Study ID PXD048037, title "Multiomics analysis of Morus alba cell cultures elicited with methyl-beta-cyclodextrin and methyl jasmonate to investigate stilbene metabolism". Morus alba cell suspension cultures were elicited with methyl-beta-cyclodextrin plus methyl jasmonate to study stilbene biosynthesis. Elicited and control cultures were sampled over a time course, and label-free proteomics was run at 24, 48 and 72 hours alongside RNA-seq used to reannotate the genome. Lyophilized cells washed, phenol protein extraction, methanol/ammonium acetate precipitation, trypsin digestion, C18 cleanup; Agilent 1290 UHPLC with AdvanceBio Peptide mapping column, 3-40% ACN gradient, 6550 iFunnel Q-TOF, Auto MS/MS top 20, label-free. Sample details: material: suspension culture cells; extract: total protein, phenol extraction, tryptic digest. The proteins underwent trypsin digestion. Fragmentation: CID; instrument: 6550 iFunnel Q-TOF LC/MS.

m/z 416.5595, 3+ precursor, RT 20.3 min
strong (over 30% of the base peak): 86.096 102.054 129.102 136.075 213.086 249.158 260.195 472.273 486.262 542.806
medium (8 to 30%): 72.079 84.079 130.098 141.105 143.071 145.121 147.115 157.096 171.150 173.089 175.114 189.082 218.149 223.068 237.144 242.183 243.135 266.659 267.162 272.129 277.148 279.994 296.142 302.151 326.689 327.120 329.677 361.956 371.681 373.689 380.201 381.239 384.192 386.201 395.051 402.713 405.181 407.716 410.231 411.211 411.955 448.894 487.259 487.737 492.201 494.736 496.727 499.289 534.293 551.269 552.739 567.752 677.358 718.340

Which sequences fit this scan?
YLKEQNPDIK (prob. 98%)

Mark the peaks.
136.075 is imm Y; 86.096 is imm L/I; 486.262 is y8^2; 249.158 is a2; 102.054 is imm E; 260.195 is y2; 129.102 is y1-H2O; 542.806 is y9^2; 472.273 is y4; 494.736 is b8^2; 534.293 is b4; 147.115 is y1; 386.201 is internal KEQ; 499.289 is internal LKEQ